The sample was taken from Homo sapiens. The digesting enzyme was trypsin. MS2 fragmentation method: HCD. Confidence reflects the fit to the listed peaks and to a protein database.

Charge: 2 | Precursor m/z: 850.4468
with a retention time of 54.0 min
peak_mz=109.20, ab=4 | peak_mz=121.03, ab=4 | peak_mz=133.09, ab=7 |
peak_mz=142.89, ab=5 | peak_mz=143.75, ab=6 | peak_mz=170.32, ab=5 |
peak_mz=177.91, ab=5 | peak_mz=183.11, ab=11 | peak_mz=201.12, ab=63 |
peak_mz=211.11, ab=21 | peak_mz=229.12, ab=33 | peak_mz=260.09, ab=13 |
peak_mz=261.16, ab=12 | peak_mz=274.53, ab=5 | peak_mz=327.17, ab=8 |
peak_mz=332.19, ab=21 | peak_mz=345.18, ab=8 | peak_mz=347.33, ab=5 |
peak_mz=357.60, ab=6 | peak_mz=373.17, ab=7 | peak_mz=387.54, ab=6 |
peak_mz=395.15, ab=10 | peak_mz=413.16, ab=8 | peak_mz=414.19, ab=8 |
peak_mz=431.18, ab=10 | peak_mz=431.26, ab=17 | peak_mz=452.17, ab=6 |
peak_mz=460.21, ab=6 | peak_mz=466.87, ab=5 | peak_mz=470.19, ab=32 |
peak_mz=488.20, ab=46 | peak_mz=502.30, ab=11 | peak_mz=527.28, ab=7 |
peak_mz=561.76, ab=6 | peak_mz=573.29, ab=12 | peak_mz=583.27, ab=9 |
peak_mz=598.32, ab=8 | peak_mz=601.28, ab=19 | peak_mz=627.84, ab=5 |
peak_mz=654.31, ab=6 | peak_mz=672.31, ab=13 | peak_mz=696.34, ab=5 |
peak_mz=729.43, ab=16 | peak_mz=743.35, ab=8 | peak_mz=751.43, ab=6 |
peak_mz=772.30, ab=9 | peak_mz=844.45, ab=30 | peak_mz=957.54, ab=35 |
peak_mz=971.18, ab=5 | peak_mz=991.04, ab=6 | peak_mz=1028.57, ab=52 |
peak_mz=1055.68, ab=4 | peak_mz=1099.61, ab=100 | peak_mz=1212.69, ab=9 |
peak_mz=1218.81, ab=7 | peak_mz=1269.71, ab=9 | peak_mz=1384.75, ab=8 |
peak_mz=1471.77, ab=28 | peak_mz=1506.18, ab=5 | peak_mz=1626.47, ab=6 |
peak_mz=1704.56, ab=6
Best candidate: [Acetyl]-SVSDGIAALDLNAVANK
How sure: confident, 99%
Calculated monoisotopic mass: 1698.8788 Da | Share of listed intensity explained: 77% | Backbone bonds with an ion: 13 of 16 | Measured neutral mass: 1698.879 Da | Order not fixed by the main ion series: S1-V2, L11-N12, N16-K17
Marked peaks: 1099.61 -> y11, 201.12 -> a2, 1028.57 -> y10, 488.20 -> b5, 957.54 -> y9, 229.12 -> b2, 470.19 -> b5-H2O, 844.45 -> y8, 1471.77 -> y15, 211.11 -> b2-H2O, 332.19 -> y3, 601.28 -> b6, 431.26 -> y4, 729.43 -> y7, 260.09 -> internal-SDG, 672.31 -> b7, 573.29 -> a6, 261.16 -> y2, 502.30 -> y5, 431.18 -> b4, 583.27 -> b6-H2O, 1269.71 -> y13, 1212.69 -> y12, 1384.75 -> y14, 743.35 -> b8, 413.16 -> b4-H2O, 414.19 -> internal-DLNA, 373.17 -> internal-SDGI, 654.31 -> b7-H2O